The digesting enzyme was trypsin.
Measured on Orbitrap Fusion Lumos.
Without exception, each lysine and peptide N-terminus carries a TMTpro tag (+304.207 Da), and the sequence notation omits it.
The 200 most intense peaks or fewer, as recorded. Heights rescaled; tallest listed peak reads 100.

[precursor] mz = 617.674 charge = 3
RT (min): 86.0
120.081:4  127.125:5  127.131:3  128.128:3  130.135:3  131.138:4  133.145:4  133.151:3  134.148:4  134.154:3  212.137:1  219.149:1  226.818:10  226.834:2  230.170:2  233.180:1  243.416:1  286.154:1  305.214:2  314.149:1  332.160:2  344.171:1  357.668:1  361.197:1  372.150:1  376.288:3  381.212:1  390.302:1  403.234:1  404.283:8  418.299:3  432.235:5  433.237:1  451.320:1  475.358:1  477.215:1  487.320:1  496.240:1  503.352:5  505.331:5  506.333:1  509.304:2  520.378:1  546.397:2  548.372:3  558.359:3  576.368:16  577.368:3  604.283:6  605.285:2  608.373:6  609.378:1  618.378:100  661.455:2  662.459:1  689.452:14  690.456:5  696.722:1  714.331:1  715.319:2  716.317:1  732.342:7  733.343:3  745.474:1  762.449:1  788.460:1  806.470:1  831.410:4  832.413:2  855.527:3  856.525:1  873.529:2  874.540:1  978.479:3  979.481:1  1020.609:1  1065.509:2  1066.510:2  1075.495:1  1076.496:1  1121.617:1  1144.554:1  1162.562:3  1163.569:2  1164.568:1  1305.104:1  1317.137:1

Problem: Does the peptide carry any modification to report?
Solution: No, there is none to report.

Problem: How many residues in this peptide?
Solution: Residue count: 14.

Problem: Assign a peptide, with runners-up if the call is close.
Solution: LSALPSFVQGDAWR (very strong, 99%)

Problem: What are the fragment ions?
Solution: 120.081 -> immonium F, 127.125 -> reporter ion, 127.131 -> reporter ion, 128.128 -> reporter ion, 130.135 -> reporter ion, 131.138 -> reporter ion, 133.145 -> reporter ion, 133.151 -> reporter ion, 134.148 -> reporter ion, 134.154 -> reporter ion, 305.214 -> cleaved tag, 314.149 -> PSF-18 internal, 332.160 -> PSF internal, 344.171 -> y2-17, 357.668 -> y6-18(2+), 361.197 -> y2, 372.150 -> QGDA internal, 390.302 -> a1, 418.299 -> b1, 432.235 -> y3, 433.237 -> y3 13C, 487.320 -> b2-18, 505.331 -> b2, 506.333 -> b2 13C, 548.372 -> a3, 558.359 -> b3-18, 576.368 -> b3, 577.368 -> b3 13C, 604.283 -> y5, 605.285 -> y5 13C, 661.455 -> a4, 662.459 -> a4 13C, 689.452 -> b4, 690.456 -> b4 13C, 714.331 -> y6-18, 715.319 -> y6-17, 716.317 -> y6-17 13C, 732.342 -> y6, 733.343 -> y6 13C, 831.410 -> y7, 832.413 -> y7 13C, 855.527 -> b6-18, 856.525 -> b6-18 13C, 873.529 -> b6, 874.540 -> b6 13C, 978.479 -> y8, 979.481 -> y8 13C, 1020.609 -> b7, 1065.509 -> y9, 1066.510 -> y9 13C, 1144.554 -> y10-18, 1162.562 -> y10, 1163.569 -> y10 13C, 1164.568 -> y10 13C2

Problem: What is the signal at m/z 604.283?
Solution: It is y5 at m/z 604.283: the last 5 residues (GDAWR), charge 1+.

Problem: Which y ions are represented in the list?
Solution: y2, y3, y5, y6, y7, y8, y9 and y10.

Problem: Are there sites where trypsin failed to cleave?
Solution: None present.